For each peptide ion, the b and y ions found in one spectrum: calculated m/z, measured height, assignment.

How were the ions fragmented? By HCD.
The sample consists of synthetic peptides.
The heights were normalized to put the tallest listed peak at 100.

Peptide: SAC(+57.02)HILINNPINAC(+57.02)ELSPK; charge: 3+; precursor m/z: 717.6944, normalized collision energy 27
147.113 | 7 = y1
159.076 | 5 = b2
244.166 | 17 = y2
331.198 | 16 = y3
444.282 | 4 = y4
455.234 | 7 = b8++
456.166 | 4 = b4
512.256 | 32 = b9++
560.782 | 15 = b10++
564.790 | 40 = y10++
569.250 | 10 = b5
682.334 | 22 = b6
709.864 | 8 = b13++
733.355 | 15 = y6
795.418 | 19 = b7
804.392 | 23 = y7
854.401 | 5 = b15++
909.461 | 16 = b8
918.435 | 100 = y8
1023.504 | 44 = b9
1031.519 | 11 = y9
1032.522 | 6 = y18++
1128.572 | 16 = y10

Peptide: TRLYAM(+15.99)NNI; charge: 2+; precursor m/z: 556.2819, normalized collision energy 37
132.102 | 9 = y1
246.145 | 6 = y2
258.156 | 24 = b2
303.174 | 5 = b5++
371.240 | 16 = b3
376.692 | 5 = b6++
534.303 | 53 = b4
605.341 | 100 = b5
752.376 | 44 = b6
866.419 | 19 = b7
980.462 | 5 = b8

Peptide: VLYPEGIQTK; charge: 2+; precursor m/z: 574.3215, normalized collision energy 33
147.113 | 8 = y1
213.160 | 51 = b2
248.160 | 4 = y2
376.219 | 12 = y3
376.223 | 12 = b3
386.714 | 51 = y7++
468.245 | 10 = y8++
489.303 | 2 = y4
546.325 | 20 = y5
675.367 | 17 = y6
772.420 | 100 = y7
772.424 | 100 = b7
935.483 | 37 = y8
1048.567 | 3 = y9

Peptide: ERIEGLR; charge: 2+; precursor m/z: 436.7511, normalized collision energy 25
175.119 | 32 = y1
286.151 | 7 = b2
288.203 | 2 = y2
293.153 | 1 = b5++
294.179 | 2 = y5++
345.224 | 26 = y3
372.230 | 100 = y6++
399.235 | 2 = b3
474.267 | 13 = y4
528.278 | 14 = b4
585.299 | 6 = b5
587.351 | 19 = y5
698.383 | 18 = b6

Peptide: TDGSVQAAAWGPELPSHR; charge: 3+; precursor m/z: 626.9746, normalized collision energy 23
175.119 | 3 = y1
217.082 | 37 = b2
248.635 | 5 = y4++
274.103 | 9 = b3
305.177 | 3 = y5++
312.178 | 1 = y2
361.135 | 12 = b4
399.210 | 1 = y3
418.225 | 28 = y7++
446.735 | 22 = y8++
460.204 | 8 = b5
496.263 | 45 = y4
539.775 | 19 = y9++
575.294 | 12 = y10++
588.262 | 5 = b6
609.347 | 8 = y5
610.812 | 25 = y11++
646.331 | 39 = y12++
659.299 | 5 = b7
710.360 | 63 = y13++
730.337 | 7 = b8
738.389 | 3 = y6
759.894 | 39 = y14++
801.374 | 10 = b9
803.410 | 13 = y15++
831.921 | 100 = y16++
835.442 | 28 = y7
889.434 | 17 = y17++
892.464 | 34 = y8
987.453 | 4 = b10
1044.474 | 5 = b11
1078.543 | 10 = y9
1149.580 | 4 = y10
1220.617 | 2 = y11
1270.570 | 3 = b13